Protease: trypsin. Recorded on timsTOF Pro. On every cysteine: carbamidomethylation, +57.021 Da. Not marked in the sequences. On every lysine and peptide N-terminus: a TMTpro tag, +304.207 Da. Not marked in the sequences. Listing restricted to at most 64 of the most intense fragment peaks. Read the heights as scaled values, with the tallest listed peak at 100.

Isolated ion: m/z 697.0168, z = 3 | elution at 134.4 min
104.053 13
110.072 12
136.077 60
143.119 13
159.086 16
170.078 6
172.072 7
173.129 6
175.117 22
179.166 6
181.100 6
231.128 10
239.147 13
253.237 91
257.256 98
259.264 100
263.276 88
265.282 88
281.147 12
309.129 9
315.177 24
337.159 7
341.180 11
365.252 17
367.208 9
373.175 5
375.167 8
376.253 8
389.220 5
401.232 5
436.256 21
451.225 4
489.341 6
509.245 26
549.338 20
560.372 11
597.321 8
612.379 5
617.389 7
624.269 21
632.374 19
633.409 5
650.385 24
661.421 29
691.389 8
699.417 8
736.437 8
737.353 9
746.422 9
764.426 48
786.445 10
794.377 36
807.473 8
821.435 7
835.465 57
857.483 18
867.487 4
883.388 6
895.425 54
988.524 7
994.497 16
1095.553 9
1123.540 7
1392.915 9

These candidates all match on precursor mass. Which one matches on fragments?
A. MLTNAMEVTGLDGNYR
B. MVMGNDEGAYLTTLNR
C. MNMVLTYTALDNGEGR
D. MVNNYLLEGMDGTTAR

A
Counting the matched b and y ions gives 14 for A, 2 for B, 2 for C and 2 for D.

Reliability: near certain
Identified fragments:
- y1, 175.117
- y4, 509.245
- y5, 624.269
- y6, 737.353
- y7, 794.377
- y8, 895.425
- y9, 994.497
- y10, 1123.540
- b1, 436.256
- b2, 549.338
- b3, 650.385
- b4, 764.426
- b5, 835.465
- b7, 1095.553
- b3-18, 632.374
- b4-18, 746.422
- a4, 736.437
- a5, 807.473
- immonium M, 104.053
- immonium Y, 136.077
Looks chimeric with: ALATPLDDMASSPIQVR/3 at m/z 697.05, with b3 560.372, y5 612.379, b4 661.421, y6 699.417, y7 786.445, y8 857.483, y9 988.524